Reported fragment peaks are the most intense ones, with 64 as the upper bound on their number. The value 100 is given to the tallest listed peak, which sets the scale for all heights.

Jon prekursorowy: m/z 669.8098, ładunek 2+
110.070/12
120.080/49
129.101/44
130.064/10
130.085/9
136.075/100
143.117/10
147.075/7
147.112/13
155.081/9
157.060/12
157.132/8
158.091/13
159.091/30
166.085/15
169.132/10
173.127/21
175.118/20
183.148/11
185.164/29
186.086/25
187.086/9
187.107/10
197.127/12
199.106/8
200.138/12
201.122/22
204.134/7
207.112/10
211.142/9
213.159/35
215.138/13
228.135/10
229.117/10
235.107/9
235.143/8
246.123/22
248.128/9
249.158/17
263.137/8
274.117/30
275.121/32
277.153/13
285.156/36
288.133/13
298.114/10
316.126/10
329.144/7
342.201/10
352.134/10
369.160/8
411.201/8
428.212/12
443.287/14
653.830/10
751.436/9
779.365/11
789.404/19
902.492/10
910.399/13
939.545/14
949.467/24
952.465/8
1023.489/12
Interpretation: EWLMENGFQGK, 0.99
Mods: none
Error: -1.8 ppm
Intensity explained: 23%
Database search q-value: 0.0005
Residues the ladder does not order: E1-W2, E5-Q9
Marked peaks: 147.112 y1; 204.134 y2; 779.365 y7; 910.399 y8; 1023.489 y9; 316.126 b2; 129.101 y1-H2O; 130.085 y1-NH3; 187.107 y2-NH3; 298.114 b2-H2O; 411.201 b3-H2O; 288.133 a2; 120.080 immonium F; 159.091 immonium W

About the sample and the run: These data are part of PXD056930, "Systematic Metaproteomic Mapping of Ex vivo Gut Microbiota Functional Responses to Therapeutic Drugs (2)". Sample conditions: organism: human gut metagenome; material: feces (ex vivo cultured gut microbiota). Proteolysis: trypsin. For these measurements the instrument was Orbitrap Exploris 480 and fragmentation was done by HCD.